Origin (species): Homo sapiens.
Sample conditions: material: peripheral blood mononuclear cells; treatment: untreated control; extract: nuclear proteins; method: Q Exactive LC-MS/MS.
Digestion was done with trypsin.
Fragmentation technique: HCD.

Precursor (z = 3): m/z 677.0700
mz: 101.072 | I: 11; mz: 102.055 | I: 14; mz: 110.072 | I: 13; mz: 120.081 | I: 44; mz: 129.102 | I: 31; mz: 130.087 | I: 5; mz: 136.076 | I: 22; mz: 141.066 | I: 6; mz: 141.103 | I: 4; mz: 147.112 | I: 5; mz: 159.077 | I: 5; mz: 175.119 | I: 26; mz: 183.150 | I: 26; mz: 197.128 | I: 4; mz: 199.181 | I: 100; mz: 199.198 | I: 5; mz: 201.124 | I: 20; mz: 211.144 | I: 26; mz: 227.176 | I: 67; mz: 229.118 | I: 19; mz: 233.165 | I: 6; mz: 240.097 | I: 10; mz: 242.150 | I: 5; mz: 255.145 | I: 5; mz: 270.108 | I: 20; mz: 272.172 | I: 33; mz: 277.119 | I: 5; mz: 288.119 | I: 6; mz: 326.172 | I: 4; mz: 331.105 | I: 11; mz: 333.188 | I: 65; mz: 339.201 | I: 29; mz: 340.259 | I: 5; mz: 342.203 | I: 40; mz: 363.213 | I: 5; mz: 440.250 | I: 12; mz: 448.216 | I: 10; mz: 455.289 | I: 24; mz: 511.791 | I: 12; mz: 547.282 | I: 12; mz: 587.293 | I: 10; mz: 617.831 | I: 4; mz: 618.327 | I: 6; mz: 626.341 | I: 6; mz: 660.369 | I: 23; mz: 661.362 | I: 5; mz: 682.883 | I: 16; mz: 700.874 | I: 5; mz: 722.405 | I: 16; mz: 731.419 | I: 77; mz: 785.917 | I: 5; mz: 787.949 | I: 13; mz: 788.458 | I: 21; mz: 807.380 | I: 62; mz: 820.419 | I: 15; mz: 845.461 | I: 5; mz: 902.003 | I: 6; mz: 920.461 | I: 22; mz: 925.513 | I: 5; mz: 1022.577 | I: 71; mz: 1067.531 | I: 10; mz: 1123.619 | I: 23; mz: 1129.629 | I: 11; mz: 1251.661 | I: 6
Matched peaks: 175.119 = y1+ +R; 333.188 = y3+ +TG; 448.216 = y4+ +D; 547.282 = y5+ +V; 660.369 = y6+ +L; 788.458 = y7+ +K; 925.513 = y8+ +H; 1022.577 = y9+ +P; 511.791 = y9++; 1123.619 = y10+ +T; 1251.661 = y11+ +Q; 626.341 = y11++; 682.883 = y12++ +L; 731.419 = y13++ +P; 787.949 = y14++ +I; 845.461 = y15++ +D; 902.003 = y16++ +L; 227.176 = b2+ +LL; 340.259 = b3+ +L; 455.289 = b4+ +D; 617.831 = y11-NH3++; 722.405 = y13-H2O++; 199.181 = a2+; 141.066 = int TG-H2O; 159.077 = int TG; 183.150 = int IP-CO; 201.124 = int LD-CO; 211.144 = int IP; 229.118 = int LD; 242.150 = int LQ; 326.172 = int DIP; 339.201 = int PLQ; 342.203 = int LLD; 363.213 = int PHK; 440.250 = int PLQT; 101.072 = imm(Q); 110.072 = imm(H); 618.327 = y11-NH3++ M+1
Potential peptides:
1. LLLDIPLQTPHKLVDTGR	90%
Precursor mass error: +7.4 ppm; Share of listed intensity explained: 69%; Cleavages seen: 15 of 17; Observed mass: 2028.188 Da; Order taken from the database: T16-G17